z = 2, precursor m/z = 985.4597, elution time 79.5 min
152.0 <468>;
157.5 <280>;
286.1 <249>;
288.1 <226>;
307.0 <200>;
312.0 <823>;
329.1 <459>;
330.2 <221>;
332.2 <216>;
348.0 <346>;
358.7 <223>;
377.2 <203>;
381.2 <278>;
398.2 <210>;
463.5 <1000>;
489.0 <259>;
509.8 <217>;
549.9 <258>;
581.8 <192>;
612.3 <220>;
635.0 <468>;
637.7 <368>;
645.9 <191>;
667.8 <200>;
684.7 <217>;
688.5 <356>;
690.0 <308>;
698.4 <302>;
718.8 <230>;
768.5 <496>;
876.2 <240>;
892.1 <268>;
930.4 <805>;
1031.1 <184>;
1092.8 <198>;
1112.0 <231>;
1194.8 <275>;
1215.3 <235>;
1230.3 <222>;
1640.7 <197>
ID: LQSSSSGEYTQDVANDIR, fairly high, 90%
Elemental formula: C80H128N24O34 | Precursor error: +1.2 ppm | Bond coverage: 4 of 17 | Species: Cupriavidus necator
Peak identities:
- y2, 288.1
- b3-NH3, 312.0
- b3, 329.1
- b4-H2O, 398.2
- y8, 930.4
- y10, 1194.8

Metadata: Sample species: Cupriavidus necator H16. Cell lysis and trypsin digestion by pressure cycling; nanoLC 240 min on Ultimate 3000 with Orbitrap Fusion Lumos, data-dependent OT-IT acquisition; label-free quantification in Proteome Discoverer. Conditions of this sample: strain: H16 (ATCC 17699); material: cell pellet; medium: defined minimal medium DSM 55 modified. Protease: trypsin. The mass spectrometer used for acquisition was Orbitrap Fusion Lumos. The fragment scans are low resolution (about ±0.5 m/z).